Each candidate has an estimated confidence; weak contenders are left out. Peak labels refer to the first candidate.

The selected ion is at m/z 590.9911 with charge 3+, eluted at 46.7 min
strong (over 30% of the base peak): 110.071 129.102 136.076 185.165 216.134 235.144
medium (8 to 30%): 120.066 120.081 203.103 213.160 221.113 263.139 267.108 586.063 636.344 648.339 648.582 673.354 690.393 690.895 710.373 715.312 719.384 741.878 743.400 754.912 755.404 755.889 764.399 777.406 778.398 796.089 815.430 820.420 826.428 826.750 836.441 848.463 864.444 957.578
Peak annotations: y1 120.066; y2 221.113; y8 957.578; y11++ 690.393; y12++ 754.912; y13++ 836.441; b2 263.139; b5 715.312; b11++ 719.384; y2-H2O 203.103; b11-H2O++ 710.373; a2 235.144; immonium H 110.071; immonium Y 136.076; y11++ isotope 690.895
Best match: VYEHWVPREKILTT
Posterior probability: 0.99
Mods: none; Chemical formula: C83H127N21O22; Calculated monoisotopic mass: 1769.9465 Da; Error: +2.8 ppm; Share of listed intensity explained: 38%; Bond coverage: 8 of 13; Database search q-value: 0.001; Organism: Homo sapiens; Measured neutral mass: 1769.951 Da; Order not shown by the fragments: H4-W5, P7-I11

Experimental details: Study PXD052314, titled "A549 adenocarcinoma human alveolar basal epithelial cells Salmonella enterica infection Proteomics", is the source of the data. The study's record names Escherichia coli and Homo sapiens. Digestion protocol: none (no protease). The measurements used Orbitrap Exploris 480 as the mass spectrometer and HCD for fragmentation.